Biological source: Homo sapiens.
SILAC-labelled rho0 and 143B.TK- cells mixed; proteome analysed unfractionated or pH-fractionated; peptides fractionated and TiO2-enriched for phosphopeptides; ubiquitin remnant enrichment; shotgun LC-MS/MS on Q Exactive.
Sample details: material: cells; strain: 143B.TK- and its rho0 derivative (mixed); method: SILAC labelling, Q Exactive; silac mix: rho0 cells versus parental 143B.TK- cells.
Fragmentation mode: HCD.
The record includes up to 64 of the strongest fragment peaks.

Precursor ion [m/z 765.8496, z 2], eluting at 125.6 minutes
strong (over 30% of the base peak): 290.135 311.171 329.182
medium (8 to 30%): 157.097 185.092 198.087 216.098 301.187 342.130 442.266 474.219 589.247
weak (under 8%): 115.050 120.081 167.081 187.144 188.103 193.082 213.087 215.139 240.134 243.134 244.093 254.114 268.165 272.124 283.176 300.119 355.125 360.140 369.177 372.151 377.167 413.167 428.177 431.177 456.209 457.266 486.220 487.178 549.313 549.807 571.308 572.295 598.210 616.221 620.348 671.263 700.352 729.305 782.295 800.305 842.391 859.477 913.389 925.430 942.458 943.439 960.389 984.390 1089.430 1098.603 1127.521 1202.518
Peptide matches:
  [Carbamyl]-ATLLEDQQDPSPSS (confidence 0.99)
Modifications: carbamylation on the N-terminus; Calculated monoisotopic mass: 1529.6845 Da; Precursor error: +0.1 ppm; Explained intensity: 80%; Bonds covered: 10 of 13; Order not shown by the fragments: D6-Q8
What each peak is: y2 at 193.082, y3 at 290.135, y4 at 377.167, y5 at 474.219, y6 at 589.247, y9 at 960.389, y10 at 1089.430, y11 at 1202.518, b1 at 115.050, b2 at 216.098, b3 at 329.182, b4 at 442.266, b5 at 571.308, b8 at 942.458, y3-H2O at 272.124, y5-H2O at 456.209, b2-H2O at 198.087, b3-H2O at 311.171, b8-NH3 at 925.430, a2 at 188.103, a3 at 301.187, internal PS-CO at 157.097, internal PS-H2O at 167.081, internal PS at 185.092, internal TL-CO at 187.144, internal DP at 213.087, internal TL at 215.139, internal LE at 243.134, internal DQ at 244.093, internal DPS at 300.119, internal PSPS at 369.177, internal DQQ at 372.151, internal QDPS at 428.177, internal TLLE at 457.266, internal LEDQ at 486.220, internal DQQD at 487.178